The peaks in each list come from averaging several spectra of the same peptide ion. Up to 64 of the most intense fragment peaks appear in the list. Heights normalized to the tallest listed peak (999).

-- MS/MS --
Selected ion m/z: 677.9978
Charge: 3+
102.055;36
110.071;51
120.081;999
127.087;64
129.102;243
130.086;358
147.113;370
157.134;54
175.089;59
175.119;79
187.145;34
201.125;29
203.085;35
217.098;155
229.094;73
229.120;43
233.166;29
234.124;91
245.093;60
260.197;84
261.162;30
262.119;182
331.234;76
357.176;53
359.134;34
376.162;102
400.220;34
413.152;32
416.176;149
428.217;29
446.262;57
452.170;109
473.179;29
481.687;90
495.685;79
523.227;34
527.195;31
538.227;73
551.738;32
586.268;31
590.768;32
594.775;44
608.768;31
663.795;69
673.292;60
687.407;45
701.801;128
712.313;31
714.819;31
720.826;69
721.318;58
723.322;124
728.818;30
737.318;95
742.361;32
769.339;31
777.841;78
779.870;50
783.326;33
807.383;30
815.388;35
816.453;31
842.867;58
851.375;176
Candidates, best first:
1. FNNFINDSLLEGAIDALK with a potassium ion in place of a proton (+37.956 Da); the site is not settled	0.99
Protein: 6,7-dimethyl-8-ribityllumazine synthase (ribE, P61714)
Position in protein: 22-39
Taxon: Escherichia coli
Matched peaks: {"immonium F": 120.081, "y(1)": 147.113, "y(1)-NH3": 130.086, "y(1)-H2O": 129.102, "b(2)": 262.119, "b(3)": 376.162, "a(2)": 234.124, "y(2)": 260.197, "y(3)": 331.234, "NN internal": 229.094, "b(2)-NH3": 245.093, "y(4)": 446.262, "GAID internal": 357.176, "y(7)": 687.407, "ID internal": 229.120, "immonium E": 102.055, "b(3)-NH3": 359.134, "b(4)": 523.227, "y(8)": 816.453, "FI internal": 261.162, "FI-CO internal": 233.166, "SL internal": 201.125}

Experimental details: Sample from Escherichia coli. Fragmentation = HCD.